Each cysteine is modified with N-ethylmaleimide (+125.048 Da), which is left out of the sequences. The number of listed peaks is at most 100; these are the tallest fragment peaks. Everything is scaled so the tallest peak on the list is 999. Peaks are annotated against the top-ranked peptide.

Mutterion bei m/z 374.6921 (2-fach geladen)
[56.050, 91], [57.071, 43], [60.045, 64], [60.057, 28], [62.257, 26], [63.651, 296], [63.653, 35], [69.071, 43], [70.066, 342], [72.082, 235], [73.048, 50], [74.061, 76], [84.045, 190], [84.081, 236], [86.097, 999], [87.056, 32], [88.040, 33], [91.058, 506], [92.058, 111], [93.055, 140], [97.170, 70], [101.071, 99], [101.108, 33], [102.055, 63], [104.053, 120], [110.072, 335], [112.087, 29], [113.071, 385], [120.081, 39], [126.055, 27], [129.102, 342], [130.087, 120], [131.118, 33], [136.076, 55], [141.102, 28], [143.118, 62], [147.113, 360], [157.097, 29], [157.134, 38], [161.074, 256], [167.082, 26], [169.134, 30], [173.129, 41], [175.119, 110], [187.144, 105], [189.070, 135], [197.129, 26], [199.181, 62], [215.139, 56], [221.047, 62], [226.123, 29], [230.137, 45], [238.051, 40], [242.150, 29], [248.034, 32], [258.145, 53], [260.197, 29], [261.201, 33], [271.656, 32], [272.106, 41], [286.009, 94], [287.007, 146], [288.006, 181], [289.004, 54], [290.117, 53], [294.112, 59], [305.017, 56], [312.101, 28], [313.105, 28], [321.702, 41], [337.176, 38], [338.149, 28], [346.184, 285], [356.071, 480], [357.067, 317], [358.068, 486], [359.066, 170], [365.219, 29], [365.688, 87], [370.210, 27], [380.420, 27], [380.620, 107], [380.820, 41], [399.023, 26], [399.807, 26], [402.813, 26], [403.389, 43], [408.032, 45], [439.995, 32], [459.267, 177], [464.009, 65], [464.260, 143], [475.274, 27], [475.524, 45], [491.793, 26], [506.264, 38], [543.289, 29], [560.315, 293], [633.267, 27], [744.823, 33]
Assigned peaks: y3 +GRN at 346.18, y4 +L at 459.27, y4++ at 230.14, y5 +T at 560.32, b2 +GM at 189.07, b3 +T at 290.12, y5-NH3 at 543.29, y5-H2O++ at 271.66, y6-H2O++ at 337.18, b3-H2O at 272.11, a2 at 161.07, parent-H2O++ at 365.69, imm. T at 74.06, imm. L/I at 86.10, imm. N at 87.06, imm. M at 104.05, imm. R-NH3 at 112.09
Possible identities:
* GMTLGRN 40%
* other 60%
Precursor neutral mass: 747.370 Da

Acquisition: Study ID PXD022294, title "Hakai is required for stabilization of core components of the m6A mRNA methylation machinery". The sample originates from Drosophila melanogaster. Recorded for this sample: strain: S2R+; material: cells; genotype: control knockdown (lacZ dsRNA). The digestion used trypsin. Instrument = Q Exactive Plus; fragmentation = HCD.